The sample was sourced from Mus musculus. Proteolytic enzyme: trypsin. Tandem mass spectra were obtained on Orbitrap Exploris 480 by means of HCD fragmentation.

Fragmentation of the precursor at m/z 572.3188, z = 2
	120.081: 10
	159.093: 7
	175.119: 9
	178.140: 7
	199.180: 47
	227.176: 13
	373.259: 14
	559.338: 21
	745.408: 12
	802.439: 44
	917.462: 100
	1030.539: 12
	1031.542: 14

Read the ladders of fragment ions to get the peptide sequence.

A neutral mass of 1142.623 Da follows from the precursor at m/z 572.3188 with charge 2+.

From the C-terminus, the y series, with water plus one proton (19.018) as its origin:
y1 175.119: +156.101 = R
y3 373.259: +198.140 = maybe V + V
y4 559.338: +186.079 = W
y5 745.408: +186.070 = W
y6 802.439: +57.031 = G
y7 917.462: +115.023 = D
y8 1030.539: +113.077 = L/I
From: last y ion; to: whole peptide (MH+); difference: 113.09 = L/I

These singly charged ions give only part of the sequence: LLDGWW<198.140>R. Leu and Ile weigh the same, so both are written L.

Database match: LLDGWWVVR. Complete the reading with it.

VV accounts for the 198.140 gap (calc. 198.137).
Calculated mass 1142.624 Da; observed 1142.623 Da.

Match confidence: confident
Peak assignments: [(917.462, "y7"), (199.180, "a2"), (802.439, "y6"), (559.338, "y4"), (1031.542, "y8 isotope"), (373.259, "y3"), (227.176, "b2"), (745.408, "y5"), (1030.539, "y8"), (175.119, "y1"), (159.093, "imm W")]